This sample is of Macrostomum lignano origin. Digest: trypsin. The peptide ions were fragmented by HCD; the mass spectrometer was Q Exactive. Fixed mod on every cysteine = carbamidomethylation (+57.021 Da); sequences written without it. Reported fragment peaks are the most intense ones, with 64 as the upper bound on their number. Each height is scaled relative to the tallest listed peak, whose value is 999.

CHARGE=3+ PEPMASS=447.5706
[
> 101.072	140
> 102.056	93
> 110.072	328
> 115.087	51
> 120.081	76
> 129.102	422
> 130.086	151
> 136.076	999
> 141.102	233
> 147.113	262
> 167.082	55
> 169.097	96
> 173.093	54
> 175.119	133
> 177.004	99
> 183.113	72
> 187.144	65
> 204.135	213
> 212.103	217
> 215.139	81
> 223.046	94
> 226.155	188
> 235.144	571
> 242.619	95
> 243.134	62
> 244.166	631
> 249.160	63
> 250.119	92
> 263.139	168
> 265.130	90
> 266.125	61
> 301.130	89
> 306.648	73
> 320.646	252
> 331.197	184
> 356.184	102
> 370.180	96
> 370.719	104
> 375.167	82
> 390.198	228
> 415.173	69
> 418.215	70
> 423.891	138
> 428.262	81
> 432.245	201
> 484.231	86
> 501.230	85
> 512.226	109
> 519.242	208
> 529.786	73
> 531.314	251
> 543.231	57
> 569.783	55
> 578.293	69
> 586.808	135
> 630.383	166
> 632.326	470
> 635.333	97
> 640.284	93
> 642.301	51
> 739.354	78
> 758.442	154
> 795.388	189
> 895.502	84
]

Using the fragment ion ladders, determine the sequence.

For precursor m/z 447.5706 and charge 3+: neutral mass 1339.690 Da.

y ladder, read from the C-terminal end, beginning with water plus a proton (19.018):
y1 147.113: +128.095 = K
y2 244.166: +97.053 = P
y3 331.197: +87.031 = S
y4 432.245: +101.048 = T
y5 531.314: +99.069 = V
y6 630.383: +99.069 = V
y7 758.442: +128.059 = Q
y8 895.502: +137.060 = H
MH+ minus the last y ion: 445.20 = residues not identified by this step

Putting the steps together: [445.20 Da]HQVVTSPK. This is not a full sequence.

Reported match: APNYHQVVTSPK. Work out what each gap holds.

APNY weighs 445.196, for the gap of 445.20.
The whole peptide comes to 1339.688 Da, against 1339.690 measured.

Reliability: 99%
Fragment annotation:
m/z 147.113: y1
m/z 244.166: y2
m/z 331.197: y3
m/z 432.245: y4
m/z 531.314: y5
m/z 630.383: y6
m/z 758.442: y7
m/z 895.502: y8
m/z 529.786: y9 2+
m/z 586.808: y10 2+
m/z 635.333: y11 2+
m/z 423.891: y11 3+
m/z 169.097: b2
m/z 129.102: y1-H2O
m/z 130.086: y1-NH3
m/z 226.155: y2-H2O
m/z 370.719: y7-H2O 2+
m/z 578.293: y10-NH3 2+
m/z 265.130: b3-H2O
m/z 141.102: a2
m/z 212.103: int(PN)
m/z 266.125: int(HQ)
m/z 301.130: int(YH)
m/z 375.167: int(PNY)
m/z 415.173: int(NYH)
m/z 512.226: int(PNYH)
m/z 543.231: int(NYHQ)
m/z 640.284: int(PNYHQ)
m/z 739.354: int(PNYHQV)
m/z 101.072: imm Q
m/z 110.072: imm H
m/z 136.076: imm Y